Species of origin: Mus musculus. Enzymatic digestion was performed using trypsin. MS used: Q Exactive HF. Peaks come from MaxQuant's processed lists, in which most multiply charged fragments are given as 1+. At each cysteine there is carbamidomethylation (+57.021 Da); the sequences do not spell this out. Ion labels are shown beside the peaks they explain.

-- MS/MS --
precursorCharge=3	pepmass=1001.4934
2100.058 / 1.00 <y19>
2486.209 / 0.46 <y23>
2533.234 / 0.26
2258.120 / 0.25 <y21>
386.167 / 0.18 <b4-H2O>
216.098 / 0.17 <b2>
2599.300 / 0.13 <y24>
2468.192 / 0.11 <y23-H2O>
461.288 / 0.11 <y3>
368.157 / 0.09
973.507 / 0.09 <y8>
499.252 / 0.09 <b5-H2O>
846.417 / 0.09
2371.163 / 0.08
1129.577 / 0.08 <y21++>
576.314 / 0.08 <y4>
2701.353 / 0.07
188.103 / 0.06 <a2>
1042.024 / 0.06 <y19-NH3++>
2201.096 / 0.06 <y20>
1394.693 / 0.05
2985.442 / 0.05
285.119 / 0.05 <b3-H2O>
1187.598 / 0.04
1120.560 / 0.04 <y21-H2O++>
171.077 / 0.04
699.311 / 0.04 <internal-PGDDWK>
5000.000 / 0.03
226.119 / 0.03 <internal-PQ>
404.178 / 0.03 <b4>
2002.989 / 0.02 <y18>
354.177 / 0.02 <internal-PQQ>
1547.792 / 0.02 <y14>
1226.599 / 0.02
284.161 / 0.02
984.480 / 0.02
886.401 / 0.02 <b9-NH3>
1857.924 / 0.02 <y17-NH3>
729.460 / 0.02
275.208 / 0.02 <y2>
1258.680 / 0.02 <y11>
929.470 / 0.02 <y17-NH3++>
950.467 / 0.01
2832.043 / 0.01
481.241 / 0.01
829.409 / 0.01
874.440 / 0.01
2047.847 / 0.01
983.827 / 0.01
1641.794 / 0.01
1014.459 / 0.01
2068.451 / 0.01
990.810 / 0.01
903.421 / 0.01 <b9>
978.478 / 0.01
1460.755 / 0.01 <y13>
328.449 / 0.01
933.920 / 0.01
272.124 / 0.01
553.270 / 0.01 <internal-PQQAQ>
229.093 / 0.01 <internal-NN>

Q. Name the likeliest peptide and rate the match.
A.
- NTSTINNGTPQQAQSMAATIKPGDDWKK [secure]